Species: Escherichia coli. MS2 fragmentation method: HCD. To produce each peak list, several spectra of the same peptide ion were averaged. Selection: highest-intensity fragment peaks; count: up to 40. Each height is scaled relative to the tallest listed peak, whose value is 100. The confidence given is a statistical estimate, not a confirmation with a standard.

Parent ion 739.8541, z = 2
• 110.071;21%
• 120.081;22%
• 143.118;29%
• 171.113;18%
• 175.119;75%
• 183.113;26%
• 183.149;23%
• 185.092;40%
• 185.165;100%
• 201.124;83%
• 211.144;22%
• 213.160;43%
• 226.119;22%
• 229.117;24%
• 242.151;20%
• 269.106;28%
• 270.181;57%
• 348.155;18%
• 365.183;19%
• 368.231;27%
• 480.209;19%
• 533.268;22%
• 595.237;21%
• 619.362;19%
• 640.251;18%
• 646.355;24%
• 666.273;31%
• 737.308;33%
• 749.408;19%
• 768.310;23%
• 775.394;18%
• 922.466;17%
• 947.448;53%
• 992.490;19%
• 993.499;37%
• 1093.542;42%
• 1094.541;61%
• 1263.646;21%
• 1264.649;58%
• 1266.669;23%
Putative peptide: EVTTTPLAADDWK[Dioxidation], firm
Modifications: dioxidation on K13; Elemental formula: C64H99N15O25; Calculated monoisotopic mass: 1477.6937 Da; Share of listed intensity explained: 23%; Species: Escherichia coli; Stretches of unproven order: E1-V2, P6-L7, W12-K13
Assignments: a2 at 201.12 | b2 at 229.12 | y2-NH3 at 348.16 | y2 at 365.18 | y3 at 480.21 | y4 at 595.24 | y5 at 666.27 | y6 at 737.31 | y8 at 947.45